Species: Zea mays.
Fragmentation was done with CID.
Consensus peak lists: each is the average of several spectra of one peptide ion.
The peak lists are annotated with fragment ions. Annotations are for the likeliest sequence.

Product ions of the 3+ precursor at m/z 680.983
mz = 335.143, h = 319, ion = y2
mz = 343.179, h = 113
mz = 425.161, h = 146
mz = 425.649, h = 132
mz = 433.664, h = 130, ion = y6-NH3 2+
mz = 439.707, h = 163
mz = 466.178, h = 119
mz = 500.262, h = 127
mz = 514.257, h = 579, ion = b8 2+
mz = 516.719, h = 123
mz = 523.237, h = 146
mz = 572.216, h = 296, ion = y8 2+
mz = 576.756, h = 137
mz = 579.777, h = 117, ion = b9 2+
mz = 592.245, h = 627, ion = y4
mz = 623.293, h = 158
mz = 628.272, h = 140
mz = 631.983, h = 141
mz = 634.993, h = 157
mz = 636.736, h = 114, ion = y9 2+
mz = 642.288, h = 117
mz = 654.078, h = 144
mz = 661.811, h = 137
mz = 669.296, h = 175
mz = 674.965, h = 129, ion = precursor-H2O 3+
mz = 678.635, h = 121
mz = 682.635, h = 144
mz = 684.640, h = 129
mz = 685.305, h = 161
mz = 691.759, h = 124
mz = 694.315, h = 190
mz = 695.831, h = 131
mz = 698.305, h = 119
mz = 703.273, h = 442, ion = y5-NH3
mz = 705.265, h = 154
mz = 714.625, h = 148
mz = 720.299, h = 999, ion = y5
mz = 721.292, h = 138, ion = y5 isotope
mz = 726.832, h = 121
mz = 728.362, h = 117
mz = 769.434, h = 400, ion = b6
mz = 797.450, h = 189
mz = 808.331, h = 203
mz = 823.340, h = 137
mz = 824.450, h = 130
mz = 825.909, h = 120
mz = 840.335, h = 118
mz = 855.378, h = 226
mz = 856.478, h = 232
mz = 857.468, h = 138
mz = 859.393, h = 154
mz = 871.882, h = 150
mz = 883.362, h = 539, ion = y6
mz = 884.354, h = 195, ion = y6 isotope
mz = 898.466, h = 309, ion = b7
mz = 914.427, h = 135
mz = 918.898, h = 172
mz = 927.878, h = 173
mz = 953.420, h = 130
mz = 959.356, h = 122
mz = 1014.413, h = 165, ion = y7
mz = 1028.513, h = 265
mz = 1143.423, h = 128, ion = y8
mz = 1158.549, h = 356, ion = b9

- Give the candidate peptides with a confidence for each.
  LWKPMIEEMYQQEC[+57.0215]R, 99%